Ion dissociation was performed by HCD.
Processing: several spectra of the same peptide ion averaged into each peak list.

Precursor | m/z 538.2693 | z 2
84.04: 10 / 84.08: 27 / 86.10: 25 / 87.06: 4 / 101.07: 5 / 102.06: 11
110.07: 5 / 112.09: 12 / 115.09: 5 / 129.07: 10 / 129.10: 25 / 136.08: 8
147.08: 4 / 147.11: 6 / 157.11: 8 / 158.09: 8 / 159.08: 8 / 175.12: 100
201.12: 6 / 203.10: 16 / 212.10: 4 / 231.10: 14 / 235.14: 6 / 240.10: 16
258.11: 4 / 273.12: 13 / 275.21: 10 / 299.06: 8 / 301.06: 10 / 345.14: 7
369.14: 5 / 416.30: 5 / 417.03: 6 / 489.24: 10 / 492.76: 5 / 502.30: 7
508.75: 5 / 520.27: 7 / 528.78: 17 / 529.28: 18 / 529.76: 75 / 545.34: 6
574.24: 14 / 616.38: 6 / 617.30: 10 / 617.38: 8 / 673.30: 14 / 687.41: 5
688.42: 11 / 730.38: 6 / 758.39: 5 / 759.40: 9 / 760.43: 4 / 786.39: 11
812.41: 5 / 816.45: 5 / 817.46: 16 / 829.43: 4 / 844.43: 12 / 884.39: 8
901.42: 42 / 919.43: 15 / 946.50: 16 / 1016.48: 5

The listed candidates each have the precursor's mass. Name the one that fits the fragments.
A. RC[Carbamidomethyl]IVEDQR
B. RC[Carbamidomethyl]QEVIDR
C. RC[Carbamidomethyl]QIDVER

Choice B, RC[Carbamidomethyl]QEVIDR.

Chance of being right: 99%
Interpreted peaks:
m/z 84.04: E-H2O immonium
m/z 86.10: L/I immonium
m/z 101.07: Q immonium
m/z 102.06: E immonium
m/z 112.09: R-NH3 immonium
m/z 157.11: y1-H2O
m/z 158.09: y1-NH3
m/z 175.12: y1
m/z 240.10: QE-H2O internal
m/z 258.11: QE internal
m/z 273.12: y2-NH3
m/z 502.30: y4
m/z 529.76: parent-NH3(2+)
m/z 574.24: b4
m/z 673.30: b5
m/z 758.39: a6
m/z 759.40: y6
m/z 786.39: b6
m/z 884.39: b7-NH3
m/z 901.42: b7
m/z 919.43: y7